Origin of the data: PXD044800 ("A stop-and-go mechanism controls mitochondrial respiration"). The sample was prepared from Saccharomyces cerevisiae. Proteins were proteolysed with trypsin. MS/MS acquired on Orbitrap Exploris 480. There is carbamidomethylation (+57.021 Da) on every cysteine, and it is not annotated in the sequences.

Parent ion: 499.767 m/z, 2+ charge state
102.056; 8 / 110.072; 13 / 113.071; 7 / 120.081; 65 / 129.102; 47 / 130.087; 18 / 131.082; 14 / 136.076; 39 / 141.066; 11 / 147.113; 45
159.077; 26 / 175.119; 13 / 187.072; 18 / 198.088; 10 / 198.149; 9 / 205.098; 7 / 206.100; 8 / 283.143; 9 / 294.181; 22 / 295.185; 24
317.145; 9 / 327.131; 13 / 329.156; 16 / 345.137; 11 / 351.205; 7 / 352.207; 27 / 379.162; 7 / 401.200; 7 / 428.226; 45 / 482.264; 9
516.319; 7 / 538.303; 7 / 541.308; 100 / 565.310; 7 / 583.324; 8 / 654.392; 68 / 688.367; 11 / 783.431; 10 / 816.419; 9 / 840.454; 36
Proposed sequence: GTGEILVN[Ammonia-loss]GR [75%]; else something else [25%]
Observed mass: 997.519 Da
Interpreted peaks:
102.056: Imm-E
131.082: a2
141.066: b2-H2O
159.077: b2
175.119: y1
187.072: internal GE
198.088: b3-H2O
317.145: a4
327.131: b4-H2O
329.156: y3
345.137: b4
401.200: internal TGEI
428.226: y4
541.308: y5
654.392: y6
783.431: y7
840.454: y8